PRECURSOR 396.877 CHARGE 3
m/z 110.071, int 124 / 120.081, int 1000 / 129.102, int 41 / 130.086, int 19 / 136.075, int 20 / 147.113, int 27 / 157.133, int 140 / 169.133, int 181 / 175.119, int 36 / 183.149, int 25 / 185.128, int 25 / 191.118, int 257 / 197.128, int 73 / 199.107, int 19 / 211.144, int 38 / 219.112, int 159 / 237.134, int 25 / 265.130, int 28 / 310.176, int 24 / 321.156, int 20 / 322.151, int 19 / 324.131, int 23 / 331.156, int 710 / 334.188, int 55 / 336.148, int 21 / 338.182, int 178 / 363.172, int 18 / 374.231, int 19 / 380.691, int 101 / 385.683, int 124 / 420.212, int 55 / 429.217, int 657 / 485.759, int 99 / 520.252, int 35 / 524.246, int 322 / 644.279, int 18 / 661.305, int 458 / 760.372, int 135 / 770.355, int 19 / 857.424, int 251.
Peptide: FAIPVHGEYR (0.99)
Modified residues: none; Formula: C56H81N15O14; Explained intensity: 94%; Backbone bonds with an ion: 7 of 9; Order not fixed by the main ion series: F1-A2, G7-E8
Peak annotations: 110.071 (imm(H)), 120.081 (imm(F)), 136.075 (imm(Y)), 157.133 (int AI-CO), 169.133 (int PV-CO), 175.119 (y_1+), 183.149 (int IP-CO), 185.128 (int AI), 191.118 (a_2+), 197.128 (int PV), 211.144 (int IP), 219.112 (b_2+), 237.134 (int VH), 321.156 (y_2-NH3+), 322.151 (y_5-H2O++), 324.131 (int HGE), 331.156 (y_5++), 334.188 (int PVH), 338.182 (y_2+), 380.691 (y_6++), 420.212 (y_7-H2O++), 429.217 (y_7++), 485.759 (y_8++), 520.252 (int PVHGE), 524.246 (y_4+), 644.279 (y_5-NH3+), 661.305 (y_5+), 760.372 (y_6+), 857.424 (y_7+)

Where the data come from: Conditions of this sample: material: cell lysate; treatment: vehicle (DMSO); time: 4 h. Enzyme: trypsin. MS instrument: Orbitrap Fusion.